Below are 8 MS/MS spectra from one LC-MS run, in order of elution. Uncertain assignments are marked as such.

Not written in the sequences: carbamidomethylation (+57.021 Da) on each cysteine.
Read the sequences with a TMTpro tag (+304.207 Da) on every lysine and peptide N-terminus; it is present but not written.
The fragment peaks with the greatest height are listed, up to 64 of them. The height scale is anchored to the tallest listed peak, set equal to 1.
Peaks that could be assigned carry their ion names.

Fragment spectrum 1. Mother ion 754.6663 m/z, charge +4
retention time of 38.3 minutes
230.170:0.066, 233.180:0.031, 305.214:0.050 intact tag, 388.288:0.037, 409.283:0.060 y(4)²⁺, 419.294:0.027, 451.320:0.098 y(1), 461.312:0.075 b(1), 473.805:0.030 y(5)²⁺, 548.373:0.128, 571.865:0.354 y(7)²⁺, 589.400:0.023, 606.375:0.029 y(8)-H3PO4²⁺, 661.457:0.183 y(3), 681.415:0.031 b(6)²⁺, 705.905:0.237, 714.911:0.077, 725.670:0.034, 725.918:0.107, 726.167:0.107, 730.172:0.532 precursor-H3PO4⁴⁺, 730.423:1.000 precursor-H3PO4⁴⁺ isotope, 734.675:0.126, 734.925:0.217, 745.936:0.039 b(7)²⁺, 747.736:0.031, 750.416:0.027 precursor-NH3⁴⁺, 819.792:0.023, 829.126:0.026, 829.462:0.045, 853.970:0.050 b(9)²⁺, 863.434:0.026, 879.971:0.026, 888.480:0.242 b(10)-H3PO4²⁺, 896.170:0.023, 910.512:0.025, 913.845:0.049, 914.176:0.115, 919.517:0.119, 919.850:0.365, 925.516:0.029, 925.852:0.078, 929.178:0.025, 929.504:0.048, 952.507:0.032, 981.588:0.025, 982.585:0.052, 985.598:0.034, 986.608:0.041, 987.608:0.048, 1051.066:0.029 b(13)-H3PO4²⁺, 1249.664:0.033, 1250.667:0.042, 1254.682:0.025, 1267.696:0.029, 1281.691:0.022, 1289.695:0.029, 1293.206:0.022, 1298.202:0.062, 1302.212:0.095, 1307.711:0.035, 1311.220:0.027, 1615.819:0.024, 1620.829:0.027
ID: RPNKQEESES(ph)PVERPLK, high
Molecular formula: C109[13C]21H219N30[15N]6O42P; Explained intensity: 49%; Bond coverage: 9 of 16; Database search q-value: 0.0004; Organism: Homo sapiens; Observed mass: 3014.636 Da

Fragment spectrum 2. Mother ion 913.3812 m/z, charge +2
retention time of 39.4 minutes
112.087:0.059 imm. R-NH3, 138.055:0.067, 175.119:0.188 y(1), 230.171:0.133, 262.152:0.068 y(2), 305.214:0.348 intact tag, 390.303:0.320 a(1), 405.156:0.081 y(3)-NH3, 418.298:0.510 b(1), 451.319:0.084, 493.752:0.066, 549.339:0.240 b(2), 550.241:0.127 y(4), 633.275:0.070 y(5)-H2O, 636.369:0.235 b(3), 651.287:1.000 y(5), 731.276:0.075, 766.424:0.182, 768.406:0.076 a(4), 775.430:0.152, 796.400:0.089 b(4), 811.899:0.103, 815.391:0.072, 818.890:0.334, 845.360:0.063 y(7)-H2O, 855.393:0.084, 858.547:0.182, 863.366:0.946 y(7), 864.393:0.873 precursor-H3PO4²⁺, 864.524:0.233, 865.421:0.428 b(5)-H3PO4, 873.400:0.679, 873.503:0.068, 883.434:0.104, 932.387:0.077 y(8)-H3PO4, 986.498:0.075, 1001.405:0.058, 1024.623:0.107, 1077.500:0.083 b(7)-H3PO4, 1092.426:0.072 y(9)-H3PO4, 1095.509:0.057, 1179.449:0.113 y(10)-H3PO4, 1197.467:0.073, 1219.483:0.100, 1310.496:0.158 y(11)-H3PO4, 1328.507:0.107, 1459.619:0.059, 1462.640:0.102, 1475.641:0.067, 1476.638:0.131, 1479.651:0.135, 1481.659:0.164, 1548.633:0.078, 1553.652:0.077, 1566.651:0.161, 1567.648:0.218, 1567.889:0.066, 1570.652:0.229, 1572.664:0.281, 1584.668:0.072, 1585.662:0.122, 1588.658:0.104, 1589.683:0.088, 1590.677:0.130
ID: IMSCS(ph)PDTQCSR, high
Molecular formula: C62[13C]7H118N19[15N]2O28PS3; Explained intensity: 53%; Bond coverage: 9 of 11; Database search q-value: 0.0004; Organism: Homo sapiens; Observed mass: 1824.748 Da

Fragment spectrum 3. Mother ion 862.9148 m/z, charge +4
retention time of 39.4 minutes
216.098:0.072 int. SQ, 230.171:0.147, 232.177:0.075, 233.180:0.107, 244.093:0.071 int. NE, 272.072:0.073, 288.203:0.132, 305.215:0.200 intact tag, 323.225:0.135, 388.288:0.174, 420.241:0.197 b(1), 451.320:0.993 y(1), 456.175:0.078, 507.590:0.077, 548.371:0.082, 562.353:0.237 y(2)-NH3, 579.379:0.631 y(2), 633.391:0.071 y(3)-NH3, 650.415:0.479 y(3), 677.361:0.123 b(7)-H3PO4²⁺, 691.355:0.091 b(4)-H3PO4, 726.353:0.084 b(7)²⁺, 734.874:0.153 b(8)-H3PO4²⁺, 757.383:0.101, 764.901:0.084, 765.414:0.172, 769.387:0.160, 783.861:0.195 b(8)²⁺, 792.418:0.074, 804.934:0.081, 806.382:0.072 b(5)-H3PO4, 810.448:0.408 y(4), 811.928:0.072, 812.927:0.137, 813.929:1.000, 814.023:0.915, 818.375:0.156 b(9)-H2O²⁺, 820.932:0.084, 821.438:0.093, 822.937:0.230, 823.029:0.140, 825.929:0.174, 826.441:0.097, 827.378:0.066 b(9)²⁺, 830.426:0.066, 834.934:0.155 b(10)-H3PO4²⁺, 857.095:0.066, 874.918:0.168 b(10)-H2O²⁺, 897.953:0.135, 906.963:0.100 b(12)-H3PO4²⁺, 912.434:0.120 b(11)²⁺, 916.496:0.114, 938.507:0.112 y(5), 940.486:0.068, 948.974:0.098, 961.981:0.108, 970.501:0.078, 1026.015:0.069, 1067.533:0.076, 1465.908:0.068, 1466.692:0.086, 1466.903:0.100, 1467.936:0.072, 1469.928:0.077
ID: DTT(ph)SDKDDSLGSQQTNEQCAQK, very low / DT(ph)TSDKDDSLGSQQTNEQCAQK, very low / DTTS(ph)DKDDSLGSQQTNEQCAQK, very low
Localization is not certain.
Organism: Homo sapiens; Observed mass: 3447.630 Da

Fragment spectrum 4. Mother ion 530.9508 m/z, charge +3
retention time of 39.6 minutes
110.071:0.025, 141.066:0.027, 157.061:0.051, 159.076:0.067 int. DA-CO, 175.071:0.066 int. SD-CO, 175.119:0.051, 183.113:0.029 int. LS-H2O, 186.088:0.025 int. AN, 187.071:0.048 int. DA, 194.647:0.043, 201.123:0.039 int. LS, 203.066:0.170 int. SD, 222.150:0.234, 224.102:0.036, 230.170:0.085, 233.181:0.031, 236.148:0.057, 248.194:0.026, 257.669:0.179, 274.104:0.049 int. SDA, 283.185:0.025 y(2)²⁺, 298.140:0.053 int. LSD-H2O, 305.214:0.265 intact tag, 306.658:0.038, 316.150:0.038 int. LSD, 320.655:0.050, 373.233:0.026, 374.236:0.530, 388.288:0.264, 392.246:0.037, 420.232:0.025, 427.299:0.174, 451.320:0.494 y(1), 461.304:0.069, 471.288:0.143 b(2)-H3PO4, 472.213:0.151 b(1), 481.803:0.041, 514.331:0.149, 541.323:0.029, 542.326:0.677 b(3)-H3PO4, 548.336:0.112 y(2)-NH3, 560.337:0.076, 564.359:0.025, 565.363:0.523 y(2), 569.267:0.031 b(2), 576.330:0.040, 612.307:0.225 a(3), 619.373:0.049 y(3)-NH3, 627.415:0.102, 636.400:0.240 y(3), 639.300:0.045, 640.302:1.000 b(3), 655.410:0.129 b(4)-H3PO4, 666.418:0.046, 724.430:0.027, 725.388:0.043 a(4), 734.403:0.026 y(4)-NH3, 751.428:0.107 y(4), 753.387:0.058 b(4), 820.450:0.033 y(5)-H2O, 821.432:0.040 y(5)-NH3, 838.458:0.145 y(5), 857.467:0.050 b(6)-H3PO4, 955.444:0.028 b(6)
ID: S(ph)PALSDANK, high
Molecular formula: C53[13C]14H114N13[15N]4O24P; Explained intensity: 66%; Bond coverage: 8 of 8; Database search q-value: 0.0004; Organism: Homo sapiens; Observed mass: 1589.831 Da

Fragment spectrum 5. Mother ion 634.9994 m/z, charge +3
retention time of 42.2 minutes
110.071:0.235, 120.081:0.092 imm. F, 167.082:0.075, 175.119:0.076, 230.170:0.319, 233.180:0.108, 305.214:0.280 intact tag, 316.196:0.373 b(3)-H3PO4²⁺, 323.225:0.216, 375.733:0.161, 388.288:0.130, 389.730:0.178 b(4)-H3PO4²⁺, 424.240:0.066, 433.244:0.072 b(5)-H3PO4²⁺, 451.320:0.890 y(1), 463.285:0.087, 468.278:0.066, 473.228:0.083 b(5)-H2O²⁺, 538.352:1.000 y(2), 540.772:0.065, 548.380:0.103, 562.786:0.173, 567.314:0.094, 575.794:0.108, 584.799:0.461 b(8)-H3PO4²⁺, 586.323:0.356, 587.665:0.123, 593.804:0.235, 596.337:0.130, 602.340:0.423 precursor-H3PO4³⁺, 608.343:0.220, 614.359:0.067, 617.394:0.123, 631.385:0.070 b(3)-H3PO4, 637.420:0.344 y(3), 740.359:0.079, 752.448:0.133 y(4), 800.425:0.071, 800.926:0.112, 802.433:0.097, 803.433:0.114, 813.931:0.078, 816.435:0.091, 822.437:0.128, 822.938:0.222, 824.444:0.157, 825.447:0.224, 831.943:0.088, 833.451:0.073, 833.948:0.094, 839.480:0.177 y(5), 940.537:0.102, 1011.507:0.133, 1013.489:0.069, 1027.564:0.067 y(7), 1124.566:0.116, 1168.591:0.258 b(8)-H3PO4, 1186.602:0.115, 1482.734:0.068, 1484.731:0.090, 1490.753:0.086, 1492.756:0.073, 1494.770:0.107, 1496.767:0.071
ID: RTS(ph)FSTSDVSK, fairly high / RT(ph)SFSTSDVSK, very low
Localization is not certain.
Molecular formula: C66[13C]14H134N17[15N]4O29P; Explained intensity: 45%; Bond coverage: 6 of 10; Organism: Homo sapiens; Observed mass: 1901.976 Da

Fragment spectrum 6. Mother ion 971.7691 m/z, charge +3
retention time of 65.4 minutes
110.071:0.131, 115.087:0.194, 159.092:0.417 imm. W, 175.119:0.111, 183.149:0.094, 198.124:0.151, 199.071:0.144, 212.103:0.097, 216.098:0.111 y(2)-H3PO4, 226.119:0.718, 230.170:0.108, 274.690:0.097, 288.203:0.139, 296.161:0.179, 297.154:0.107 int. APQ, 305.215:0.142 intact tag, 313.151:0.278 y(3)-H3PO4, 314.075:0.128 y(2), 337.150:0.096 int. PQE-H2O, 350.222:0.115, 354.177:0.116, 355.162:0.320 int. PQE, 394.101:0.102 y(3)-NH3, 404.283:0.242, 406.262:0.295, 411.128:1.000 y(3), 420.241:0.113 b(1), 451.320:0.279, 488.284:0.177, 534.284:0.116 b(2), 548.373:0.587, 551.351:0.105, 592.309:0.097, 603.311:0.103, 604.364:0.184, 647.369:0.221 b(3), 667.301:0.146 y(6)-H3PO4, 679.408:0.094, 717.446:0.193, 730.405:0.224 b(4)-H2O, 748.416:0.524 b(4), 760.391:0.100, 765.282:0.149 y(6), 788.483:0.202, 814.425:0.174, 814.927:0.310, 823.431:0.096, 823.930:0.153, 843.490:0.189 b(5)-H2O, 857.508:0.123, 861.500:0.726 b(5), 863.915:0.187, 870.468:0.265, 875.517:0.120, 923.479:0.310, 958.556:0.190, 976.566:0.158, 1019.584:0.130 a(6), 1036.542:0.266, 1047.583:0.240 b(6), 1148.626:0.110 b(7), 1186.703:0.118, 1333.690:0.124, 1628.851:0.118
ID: DNLTLWTADNAGEEGGEAPQEPQS(ph), fairly high
Molecular formula: C113[13C]7H183N30[15N]2O50P; Explained intensity: 42%; Bond coverage: 10 of 23; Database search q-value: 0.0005; Organism: Homo sapiens; Observed mass: 2912.285 Da

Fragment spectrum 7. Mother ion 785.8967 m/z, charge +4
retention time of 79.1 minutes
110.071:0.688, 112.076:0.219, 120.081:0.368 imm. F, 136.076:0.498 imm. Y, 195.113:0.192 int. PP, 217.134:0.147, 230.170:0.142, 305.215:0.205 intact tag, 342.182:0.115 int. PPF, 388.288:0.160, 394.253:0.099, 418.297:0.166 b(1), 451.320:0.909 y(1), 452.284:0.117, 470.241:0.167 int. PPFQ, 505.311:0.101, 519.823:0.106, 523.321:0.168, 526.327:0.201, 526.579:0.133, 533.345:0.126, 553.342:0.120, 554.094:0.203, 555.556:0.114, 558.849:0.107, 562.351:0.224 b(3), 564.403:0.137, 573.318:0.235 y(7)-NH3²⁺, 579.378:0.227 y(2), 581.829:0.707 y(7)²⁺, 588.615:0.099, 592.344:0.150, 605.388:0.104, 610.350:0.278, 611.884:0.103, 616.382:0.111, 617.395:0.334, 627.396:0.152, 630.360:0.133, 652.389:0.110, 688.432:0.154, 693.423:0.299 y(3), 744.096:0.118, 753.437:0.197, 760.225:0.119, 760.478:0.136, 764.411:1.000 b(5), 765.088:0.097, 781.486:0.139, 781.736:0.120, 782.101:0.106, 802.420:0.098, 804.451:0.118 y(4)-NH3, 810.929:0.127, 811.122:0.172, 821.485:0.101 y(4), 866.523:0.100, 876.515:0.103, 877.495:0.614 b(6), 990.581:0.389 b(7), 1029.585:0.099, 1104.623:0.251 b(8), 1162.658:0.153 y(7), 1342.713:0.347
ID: LGSSDILNYS(ph)GNLMEPPFQNQK, fairly high / LGSSDILNY(ph)SGNLMEPPFQNQK, very low
Localization is not certain.
Molecular formula: C123[13C]14H217N30[15N]4O45PS; Explained intensity: 50%; Bond coverage: 11 of 21; Organism: Homo sapiens; Observed mass: 3139.558 Da

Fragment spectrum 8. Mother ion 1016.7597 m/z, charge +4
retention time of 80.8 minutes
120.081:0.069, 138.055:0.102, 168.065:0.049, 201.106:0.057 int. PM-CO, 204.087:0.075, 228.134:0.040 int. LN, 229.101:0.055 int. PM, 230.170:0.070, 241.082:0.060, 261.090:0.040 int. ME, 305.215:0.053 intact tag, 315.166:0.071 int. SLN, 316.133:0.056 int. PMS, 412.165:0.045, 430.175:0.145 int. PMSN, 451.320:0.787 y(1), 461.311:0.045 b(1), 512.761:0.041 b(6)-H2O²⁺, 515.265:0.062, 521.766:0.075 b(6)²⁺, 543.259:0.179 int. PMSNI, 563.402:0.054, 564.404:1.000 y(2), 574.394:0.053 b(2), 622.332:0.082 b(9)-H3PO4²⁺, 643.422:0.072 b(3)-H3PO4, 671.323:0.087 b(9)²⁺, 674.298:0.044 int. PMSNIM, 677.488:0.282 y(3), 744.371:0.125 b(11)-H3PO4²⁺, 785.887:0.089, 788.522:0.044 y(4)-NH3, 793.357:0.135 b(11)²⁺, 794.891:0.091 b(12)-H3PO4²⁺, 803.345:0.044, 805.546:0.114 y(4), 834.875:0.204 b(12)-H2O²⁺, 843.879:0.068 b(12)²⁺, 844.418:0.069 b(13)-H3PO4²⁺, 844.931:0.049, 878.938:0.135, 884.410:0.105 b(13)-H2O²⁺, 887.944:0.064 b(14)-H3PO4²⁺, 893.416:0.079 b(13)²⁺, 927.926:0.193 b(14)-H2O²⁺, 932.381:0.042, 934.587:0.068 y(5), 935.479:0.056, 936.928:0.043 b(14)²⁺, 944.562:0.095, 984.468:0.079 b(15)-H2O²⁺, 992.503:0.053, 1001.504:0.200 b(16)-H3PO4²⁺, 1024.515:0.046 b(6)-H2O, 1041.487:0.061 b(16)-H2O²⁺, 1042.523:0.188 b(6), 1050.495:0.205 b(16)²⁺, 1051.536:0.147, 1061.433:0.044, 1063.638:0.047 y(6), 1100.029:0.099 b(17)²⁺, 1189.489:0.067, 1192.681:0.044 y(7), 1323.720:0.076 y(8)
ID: RLS(ph)ATEPSDEDTVSLNVPMSNIMEEEQIIK, fairly high / RLSAT(ph)EPSDEDTVSLNVPMSNIMEEEQIIK, very low
Localization is not certain.
Molecular formula: C157[13C]14H286N39[15N]4O63PS2; Explained intensity: 80%; Bond coverage: 18 of 29; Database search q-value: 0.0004; Organism: Homo sapiens; Observed mass: 4063.010 Da

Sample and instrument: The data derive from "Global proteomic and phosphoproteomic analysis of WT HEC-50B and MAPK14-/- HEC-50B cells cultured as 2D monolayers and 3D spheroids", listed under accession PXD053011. The sample was prepared from Homo sapiens. Recorded for this sample: strain: HEC-50B; material: cells; time: 12 days culture; extract: phosphopeptides (Fe-NTA enrichment); mixed conditions: wild type and MAPK14 knockout, 2D monolayer and 3D spheroid; fraction: 2. Protease for the digest: trypsin. Spectra were recorded on Orbitrap Exploris 480 using HCD fragmentation.